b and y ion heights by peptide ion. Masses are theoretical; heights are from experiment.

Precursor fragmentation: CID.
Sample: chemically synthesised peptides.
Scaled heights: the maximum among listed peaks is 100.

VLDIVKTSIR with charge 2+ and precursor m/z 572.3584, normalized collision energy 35
```
175.119 (I=8) y1
213.160 (I=13) b2
288.203 (I=3) y2
302.692 (I=3) y5^2
328.187 (I=63) b3
352.227 (I=3) y6^2
375.235 (I=17) y3
408.769 (I=26) y7^2
428.761 (I=3) b8^2
441.271 (I=31) b4
466.282 (I=100) y8^2
476.283 (I=66) y4
485.303 (I=2) b9^2
522.824 (I=35) y9^2
540.339 (I=26) b5
604.378 (I=94) y5
668.434 (I=2) b6
703.446 (I=93) y6
769.482 (I=9) b7
816.530 (I=19) y7
856.514 (I=2) b8
931.557 (I=53) y8
969.598 (I=8) b9
1044.641 (I=1) y9
```

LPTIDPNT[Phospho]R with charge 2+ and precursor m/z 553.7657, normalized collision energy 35
```
175.119 (I=12) y1
211.144 (I=21) b2
284.118 (I=4) y4^2
312.192 (I=25) b3
341.631 (I=6) y5^2
356.133 (I=2) y2
398.173 (I=5) y6^2
425.276 (I=24) b4
448.697 (I=49) y7^2
470.176 (I=14) y3
497.224 (I=100) y8^2
540.303 (I=78) b5
567.229 (I=66) y4
637.356 (I=2) b6
682.256 (I=52) y5
751.398 (I=5) b7
795.340 (I=12) y6
896.387 (I=23) y7
932.412 (I=2) b8
993.440 (I=5) y8
```

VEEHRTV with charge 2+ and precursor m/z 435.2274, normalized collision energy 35
```
219.134 (I=6) y2
229.118 (I=45) b2
256.651 (I=7) y4^2
321.172 (I=33) y5^2
326.164 (I=4) b5^2
358.161 (I=11) b3
375.235 (I=26) y3
376.688 (I=87) b6^2
385.693 (I=80) y6^2
495.220 (I=9) b4
512.294 (I=53) y4
641.337 (I=100) y5
651.321 (I=8) b5
752.369 (I=2) b6
770.379 (I=10) y6
```

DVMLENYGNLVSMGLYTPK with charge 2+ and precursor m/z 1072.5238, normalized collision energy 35
```
345.213 (I=18) y3
346.143 (I=5) b3
459.227 (I=4) b4
498.265 (I=2) y9^2
508.277 (I=8) y4
588.270 (I=5) b5
611.829 (I=3) y11^2
621.361 (I=6) y5
640.339 (I=4) y12^2
678.382 (I=35) y6
702.313 (I=5) b6
721.871 (I=2) y13^2
778.893 (I=2) y14^2
809.423 (I=18) y7
843.414 (I=5) y15^2
865.376 (I=23) b7
896.455 (I=100) y8
899.956 (I=5) y16^2
922.398 (I=8) b8
965.476 (I=12) y17^2
995.523 (I=43) y9
1015.010 (I=4) y18^2
1036.440 (I=10) b9
1108.607 (I=13) y10
1149.525 (I=27) b10
1222.650 (I=16) y11
1248.593 (I=48) b11
1279.672 (I=65) y12
1335.625 (I=9) b12
1442.735 (I=21) y13
1466.665 (I=15) b13
1523.687 (I=5) b14
1556.778 (I=20) y14
1636.771 (I=10) b15
1685.820 (I=9) y15
1798.904 (I=6) y16
1799.834 (I=38) b16
1900.882 (I=21) b17
1997.935 (I=2) b18
```

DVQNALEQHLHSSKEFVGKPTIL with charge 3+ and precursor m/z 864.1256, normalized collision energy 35
```
343.161 (I=6) b3
437.773 (I=6) y8^2
443.286 (I=34) y4
457.204 (I=8) b4
528.241 (I=34) b5
566.342 (I=4) y10^2
571.381 (I=8) y5
609.858 (I=2) y11^2
628.403 (I=30) y6
641.325 (I=8) b6
643.318 (I=11) b11^2
653.374 (I=15) y12^2
686.834 (I=4) b12^2
721.904 (I=23) y13^2
727.471 (I=23) y7
730.350 (I=6) b13^2
770.368 (I=9) b7
778.446 (I=17) y14^2
794.397 (I=34) b14^2
846.975 (I=47) y15^2
874.540 (I=17) y8
898.427 (I=4) b8
911.005 (I=28) y16^2
932.453 (I=32) b16^2
975.526 (I=55) y17^2
981.987 (I=77) b17^2
1003.582 (I=25) y9
1010.498 (I=17) b18^2
1032.068 (I=100) y18^2
1035.485 (I=13) b9
1067.586 (I=49) y19^2
1074.545 (I=100) b19^2
1123.072 (I=9) b20^2
1124.608 (I=89) y20^2
1131.677 (I=13) y10
1148.569 (I=17) b10
1173.595 (I=11) b21^2
1188.637 (I=23) y21^2
1218.709 (I=6) y11
1230.138 (I=9) b22^2
1285.628 (I=15) b11
1305.741 (I=9) y12
1372.660 (I=2) b12
1442.800 (I=6) y13
```

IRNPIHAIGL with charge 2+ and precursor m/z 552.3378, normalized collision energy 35
```
189.123 (I=2) y2
270.192 (I=1) b2
302.207 (I=2) y3
366.219 (I=27) b6^2
373.245 (I=3) y4
384.235 (I=2) b3
401.738 (I=100) b7^2
458.280 (I=53) b8^2
486.791 (I=36) b9^2
495.796 (I=6) y9^2
510.303 (I=9) y5
594.372 (I=18) b5
720.440 (I=1) y7
731.431 (I=16) b6
802.468 (I=11) b7
834.483 (I=1) y8
```

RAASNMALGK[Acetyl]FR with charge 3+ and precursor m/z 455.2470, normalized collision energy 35
```
175.119 (I=3) y1
228.146 (I=2) b2
275.161 (I=10) y4^2
299.183 (I=1) b3
316.153 (I=13) b6^2
322.187 (I=15) y2
331.703 (I=33) y5^2
351.671 (I=83) b7^2
367.221 (I=13) y6^2
386.215 (I=2) b4
408.213 (I=98) b8^2
432.742 (I=3) y7^2
436.724 (I=32) b9^2
489.763 (I=2) y8^2
492.293 (I=9) y3
500.258 (I=6) b5
521.777 (I=21) b10^2
533.279 (I=13) y9^2
549.314 (I=100) y4
568.798 (I=7) y10^2
595.311 (I=6) b11^2
604.316 (I=3) y11^2
631.298 (I=22) b6
662.398 (I=59) y5
702.335 (I=35) b7
733.436 (I=6) y6
815.419 (I=4) b8
```